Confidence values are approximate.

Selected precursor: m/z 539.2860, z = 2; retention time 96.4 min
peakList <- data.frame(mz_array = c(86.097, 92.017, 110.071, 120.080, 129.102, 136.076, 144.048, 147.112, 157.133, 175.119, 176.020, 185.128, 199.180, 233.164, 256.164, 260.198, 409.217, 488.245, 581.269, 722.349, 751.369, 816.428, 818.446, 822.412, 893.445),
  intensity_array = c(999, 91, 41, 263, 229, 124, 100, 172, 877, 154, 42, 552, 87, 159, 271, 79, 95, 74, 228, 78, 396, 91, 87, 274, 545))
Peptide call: AIAAGLGDAYR
Est. probability: 0.99
Molecular formula: C47H76N14O15 | Theoretical neutral mass: 1076.5615 Da | Precursor mass error: -3.7 ppm | Explained intensity: 74% | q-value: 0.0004 | Protein match: Lipoprotein releasing system, permease protein (lolE, Q88KY3) | Measured neutral mass: 1076.557 Da | Order not fixed by the main ion series: A1-I2, G5-L6, G7-D8, A9-Y10
Labelled peaks: 175.119 y1 +R | 409.217 y3 +AY | 581.269 y5 +GD | 751.369 y7 +GL | 822.412 y8 +A | 893.445 y9 +A | 185.128 b2 +AI | 256.164 b3 +A | 157.133 a2 | 86.097 imm(L/I) | 136.076 imm(Y)

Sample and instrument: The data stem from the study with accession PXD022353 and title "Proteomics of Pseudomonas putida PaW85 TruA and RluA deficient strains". The specimen is from Pseudomonas putida KT2440. The sample: strain: PaW85 (KT2440 isogenic); material: whole cells; genotype: wild type; medium: M9 glucose + casamino acids; time: mid-log phase. Digestion was done with trypsin. Spectra from LTQ Orbitrap XL.